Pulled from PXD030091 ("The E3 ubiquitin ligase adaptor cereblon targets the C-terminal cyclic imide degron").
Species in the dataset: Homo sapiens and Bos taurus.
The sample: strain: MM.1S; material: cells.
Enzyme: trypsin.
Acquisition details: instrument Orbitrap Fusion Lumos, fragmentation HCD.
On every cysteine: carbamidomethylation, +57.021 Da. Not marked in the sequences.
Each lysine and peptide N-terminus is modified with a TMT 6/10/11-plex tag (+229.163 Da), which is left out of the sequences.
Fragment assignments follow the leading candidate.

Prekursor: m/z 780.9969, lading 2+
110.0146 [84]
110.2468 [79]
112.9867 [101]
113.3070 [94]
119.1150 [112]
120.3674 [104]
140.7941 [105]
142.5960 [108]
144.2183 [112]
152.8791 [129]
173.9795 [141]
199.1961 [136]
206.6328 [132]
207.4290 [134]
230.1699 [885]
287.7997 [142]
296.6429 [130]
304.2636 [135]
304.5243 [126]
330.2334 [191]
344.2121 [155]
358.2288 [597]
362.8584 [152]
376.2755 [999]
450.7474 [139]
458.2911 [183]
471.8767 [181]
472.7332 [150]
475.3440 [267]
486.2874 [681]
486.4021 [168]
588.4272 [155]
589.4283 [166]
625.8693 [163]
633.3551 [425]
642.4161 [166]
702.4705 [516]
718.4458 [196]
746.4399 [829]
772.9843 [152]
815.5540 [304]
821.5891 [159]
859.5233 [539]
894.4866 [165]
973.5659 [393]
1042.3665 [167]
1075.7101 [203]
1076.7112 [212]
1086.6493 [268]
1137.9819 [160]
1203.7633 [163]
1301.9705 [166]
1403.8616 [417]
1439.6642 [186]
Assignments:
y1: 376.2755
y2: 475.3440
y3: 588.4272
y4: 702.4705
y5: 815.5540
y7: 1075.7101
y8: 1203.7633
b1: 358.2288
b2: 486.2874
b3: 633.3551
b4: 746.4399
b5: 859.5233
b6: 973.5659
b7: 1086.6493
a1: 330.2334
a2: 458.2911
a4: 718.4458
whole tag: 230.1699
y7 isotope: 1076.7112
Peptide call: QQFLINLVK
Estimated probability: 99%
Monoisotopic mass: 1559.9805 Da | Taxon: Bos taurus | Precursor neutral mass: 1559.979 Da